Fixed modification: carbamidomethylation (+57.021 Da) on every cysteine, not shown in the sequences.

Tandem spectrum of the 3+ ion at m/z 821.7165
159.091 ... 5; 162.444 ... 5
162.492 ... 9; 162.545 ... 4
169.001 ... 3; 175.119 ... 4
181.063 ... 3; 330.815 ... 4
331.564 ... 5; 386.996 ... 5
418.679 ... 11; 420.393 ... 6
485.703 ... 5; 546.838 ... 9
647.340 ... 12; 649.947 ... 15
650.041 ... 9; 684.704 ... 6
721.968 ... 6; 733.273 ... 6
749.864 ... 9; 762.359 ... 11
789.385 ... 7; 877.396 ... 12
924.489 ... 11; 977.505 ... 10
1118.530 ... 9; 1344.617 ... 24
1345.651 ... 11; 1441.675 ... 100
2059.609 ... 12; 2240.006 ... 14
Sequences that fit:
#1 DGRKS(+79.97)IDLGPPELQDDTLEER (confidence 90%)
Modified residues: phosphorylation on S5 | Monoisotopic mass: 2462.1326 Da | Error: -2.0 ppm | Backbone bonds with an ion: 8 of 20 | From protein: non-specific serine/threonine protein kinase (LOC113109162, A0A6P6Q539) | Neutral mass: 2462.128 Da | Stretches of unproven order: D1-L8, P11-E12, L13-Q14, T17-E20
Fragment matches:
175.119 → y1
647.340 → y5
749.864 → y13++
762.359 → y6
877.396 → y7
924.489 → b9-H3PO4
1118.530 → y9
1344.617 → y11
1441.675 → y12

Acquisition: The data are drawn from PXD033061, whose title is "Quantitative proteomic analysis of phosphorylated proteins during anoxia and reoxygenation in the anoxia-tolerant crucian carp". The sample is from Carassius carassius. Recorded for this sample: material: brain; extract: phosphopeptides (TiO2 enrichment). Proteolysis: trypsin. Spectrometer: Q Exactive.